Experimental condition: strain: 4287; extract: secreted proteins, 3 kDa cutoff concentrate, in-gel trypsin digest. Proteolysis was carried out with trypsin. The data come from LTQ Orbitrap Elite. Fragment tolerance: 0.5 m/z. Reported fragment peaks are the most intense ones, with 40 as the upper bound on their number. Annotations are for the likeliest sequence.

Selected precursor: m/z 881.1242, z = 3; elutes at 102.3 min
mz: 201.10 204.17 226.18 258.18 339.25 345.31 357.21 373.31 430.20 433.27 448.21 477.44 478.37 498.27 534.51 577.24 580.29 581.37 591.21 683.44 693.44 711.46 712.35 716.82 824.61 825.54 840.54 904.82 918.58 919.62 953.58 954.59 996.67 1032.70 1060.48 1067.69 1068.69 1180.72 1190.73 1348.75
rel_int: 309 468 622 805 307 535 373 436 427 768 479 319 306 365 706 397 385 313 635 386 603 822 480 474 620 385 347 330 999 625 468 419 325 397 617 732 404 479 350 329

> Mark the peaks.
y2 at 204.17; y4 at 433.27; y5 at 580.29; y6 at 693.44; y8 at 918.58; y9 at 1032.70; y11 at 1190.73; y13 at 1348.75; b4 at 430.20; b7 at 711.46; b8 at 824.61; b9 at 953.58; b9^2+ at 477.44; b10 at 1067.69; b10^2+ at 534.51; b11 at 1180.72; b7 M+1 at 712.35; b8 M+1 at 825.54; y8 M+1 at 919.62; b10 M+1 at 1068.69

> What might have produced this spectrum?
GTRDPALIENLLSASANPQLFNDGK
Conf.: 99%

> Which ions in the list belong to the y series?
y2, y4, y5, y6, y8, y9, y11 and y13.

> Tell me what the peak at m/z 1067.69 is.
The peak at m/z 1067.69 is assigned to b10, which represents the first 10 residues (GTRDPALIEN), charge 1+.